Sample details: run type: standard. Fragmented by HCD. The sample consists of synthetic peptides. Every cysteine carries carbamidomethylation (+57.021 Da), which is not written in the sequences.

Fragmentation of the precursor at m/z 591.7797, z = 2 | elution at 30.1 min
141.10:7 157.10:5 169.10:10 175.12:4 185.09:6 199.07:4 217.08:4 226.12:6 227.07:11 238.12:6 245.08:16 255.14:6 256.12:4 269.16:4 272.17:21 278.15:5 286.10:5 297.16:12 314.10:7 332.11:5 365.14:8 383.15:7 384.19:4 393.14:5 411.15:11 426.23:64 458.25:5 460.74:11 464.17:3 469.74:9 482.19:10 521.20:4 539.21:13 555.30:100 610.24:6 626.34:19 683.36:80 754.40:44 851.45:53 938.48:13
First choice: EDSPAGAPWPR
Certainty: very high
Molecular formula: C52H75N15O17
Monoisotopic mass: 1181.5465 Da
Precursor error: -1.4 ppm
Neutral mass: 1181.545 Da
Order not shown by the fragments: E1-D2
Identified fragments:
141.10 7 int. PA-CO
157.10 5 int. SP-CO
169.10 10 int. PA
175.12 4 y(1)
185.09 6 int. SP
199.07 4 ?
217.08 4 a(2)
226.12 6 int. PAG
227.07 11 b(2)-H2O
238.12 6 ?
245.08 16 b(2)
255.14 6 y(2)-NH3
256.12 4 ?
269.16 4 ?
272.17 21 y(2)
278.15 5 ?
286.10 5 ?
297.16 12 int. PAGA
314.10 7 b(3)-H2O
332.11 5 b(3)
365.14 8 ?
383.15 7 ?
384.19 4 ?
393.14 5 ?
411.15 11 b(4)-H2O
426.23 64 y(8)^2
458.25 5 y(3)
460.74 11 y(9)-H2O^2
464.17 3 ?
469.74 9 y(9)^2
482.19 10 b(5)-H2O
521.20 4 ?
539.21 13 b(6)-H2O
555.30 100 y(4)
610.24 6 b(7)-H2O
626.34 19 y(5)
683.36 80 y(6)
754.40 44 y(7)
851.45 53 y(8)
938.48 13 y(9)